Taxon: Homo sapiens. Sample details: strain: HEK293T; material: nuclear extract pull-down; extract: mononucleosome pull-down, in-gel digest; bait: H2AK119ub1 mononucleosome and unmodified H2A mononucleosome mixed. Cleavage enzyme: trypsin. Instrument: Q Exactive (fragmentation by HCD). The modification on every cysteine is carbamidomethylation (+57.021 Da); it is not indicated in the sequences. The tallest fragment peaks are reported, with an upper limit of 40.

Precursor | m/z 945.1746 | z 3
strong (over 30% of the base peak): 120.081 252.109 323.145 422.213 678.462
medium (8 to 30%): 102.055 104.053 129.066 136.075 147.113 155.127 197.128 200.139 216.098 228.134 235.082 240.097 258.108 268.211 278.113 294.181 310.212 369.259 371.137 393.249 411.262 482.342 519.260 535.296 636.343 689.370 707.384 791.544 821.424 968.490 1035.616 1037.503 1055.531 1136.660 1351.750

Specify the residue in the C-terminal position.
Residue: lysine (K).

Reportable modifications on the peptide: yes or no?
Yes, it is modified: a heavy SILAC label on K26.

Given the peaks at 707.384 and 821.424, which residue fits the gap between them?
The difference is 114.040, which corresponds to asparagine (N), residue mass 114.043.

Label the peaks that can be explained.
102.055 is Imm-E | 120.081 is Imm-F | 155.127 is y1 | 197.128 is internal-PV | 200.139 is internal-NL-CO | 216.098 is internal-TN | 228.134 is internal-NL | 235.082 is b2-NH3 | 252.109 is b2 | 268.211 is y2 | 310.212 is internal-IPV | 323.145 is b3 | 369.259 is y3 | 411.262 is internal-PVLT | 422.213 is b4 | 482.342 is y4 | 519.260 is b10-H2O++ | 535.296 is b5 | 636.343 is b6 | 678.462 is y6 | 689.370 is b7-H2O | 707.384 is b7 | 791.544 is y7 | 821.424 is b8 | 968.490 is b9 | 1035.616 is y9 | 1037.503 is b10-H2O | 1055.531 is b10 | 1136.660 is y10 | 1351.750 is y12

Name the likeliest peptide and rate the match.
NHAVLTANFSVTNLSQTDEIPVLTLK[Label:13C(6)15N(2)] (secure)

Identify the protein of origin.
Nibrin (NBN, O60934), residues 44 to 69.

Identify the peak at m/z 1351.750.
The ion at m/z 1351.750 is y12, corresponding to the last 12 residues (SQTDEIPVLTLK), charge 1+.